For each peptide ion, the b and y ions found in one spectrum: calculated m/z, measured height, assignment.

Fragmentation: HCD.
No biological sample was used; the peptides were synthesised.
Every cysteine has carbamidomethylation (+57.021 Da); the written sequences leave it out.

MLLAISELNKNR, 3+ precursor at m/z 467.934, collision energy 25
245.132 , 19 <b(2)>
289.162 , 1 <y(2)>
322.696 , 1 <y(5)^2>
358.216 , 3 <b(3)>
429.253 , 1 <b(4)>
430.733 , 10 <y(7)^2>
487.275 , 19 <y(8)^2>
522.793 , 37 <y(9)^2>
531.300 , 3 <y(4)>
579.336 , 100 <y(10)^2>
635.878 , 30 <y(11)^2>
644.384 , 3 <y(5)>
773.426 , 3 <y(6)>
860.458 , 13 <y(7)>
973.543 , 3 <y(8)>
1044.580 , 2 <y(9)>

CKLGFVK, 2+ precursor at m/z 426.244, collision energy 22
147.113 , 73 <y(1)>
246.181 , 16 <y(2)>
289.133 , 25 <b(2)>
346.229 , 15 <y(6)^2>
402.217 , 21 <b(3)>
450.271 , 29 <y(4)>
563.355 , 100 <y(5)>
606.307 , 26 <b(5)>
691.450 , 12 <y(6)>
705.375 , 57 <b(6)>

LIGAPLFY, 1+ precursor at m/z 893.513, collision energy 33
182.081 , 5 <y(1)>
227.175 , 10 <b(2)>
284.197 , 36 <b(3)>
329.150 , 69 <y(2)>
355.234 , 11 <b(4)>
442.234 , 5 <y(3)>
452.287 , 15 <b(5)>
539.286 , 100 <y(4)>
565.371 , 9 <b(6)>
610.324 , 5 <y(5)>
712.439 , 6 <b(7)>

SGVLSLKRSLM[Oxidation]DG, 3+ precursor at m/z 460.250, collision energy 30
145.061 , 24 <b(2)>
191.066 , 13 <y(2)>
244.129 , 20 <b(3)>
338.102 , 7 <y(3)>
357.213 , 3 <b(4)>
411.711 , 4 <y(7)^2>
421.266 , 2 <b(8)^2>
444.245 , 2 <b(5)>
468.253 , 7 <y(8)^2>
511.769 , 55 <y(9)^2>
568.311 , 100 <y(10)^2>
617.845 , 42 <y(11)^2>
646.356 , 71 <y(12)^2>
652.356 , 3 <b(12)^2>
685.424 , 3 <b(7)>
694.319 , 8 <y(6)>
822.414 , 9 <y(7)>
935.498 , 5 <y(8)>
1022.530 , 11 <y(9)>

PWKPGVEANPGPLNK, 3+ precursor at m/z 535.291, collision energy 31
147.113 , 15 <y(1)>
261.156 , 14 <y(2)>
284.139 , 19 <b(2)>
313.187 , 46 <y(6)^2>
333.192 , 6 <b(6)^2>
370.208 , 3 <y(7)^2>
374.240 , 1 <y(3)>
397.713 , 11 <b(7)^2>
412.234 , 8 <b(3)>
433.232 , 17 <b(8)^2>
471.293 , 20 <y(4)>
490.253 , 17 <b(9)^2>
509.287 , 1 <b(4)>
528.314 , 20 <y(5)>
538.780 , 2 <b(10)^2>
566.309 , 2 <b(5)>
567.291 , 5 <b(11)^2>
596.820 , 9 <y(12)^2>
625.367 , 100 <y(6)>
660.867 , 12 <y(13)^2>
665.377 , 5 <b(6)>
672.359 , 3 <b(13)^2>
729.380 , 1 <b(14)^2>
739.410 , 10 <y(7)>
753.907 , 7 <y(14)^2>
794.420 , 6 <b(7)>
810.447 , 8 <y(8)>
865.457 , 7 <b(8)>
939.489 , 5 <y(9)>
979.500 , 8 <b(9)>
1133.574 , 1 <b(11)>
1192.632 , 6 <y(12)>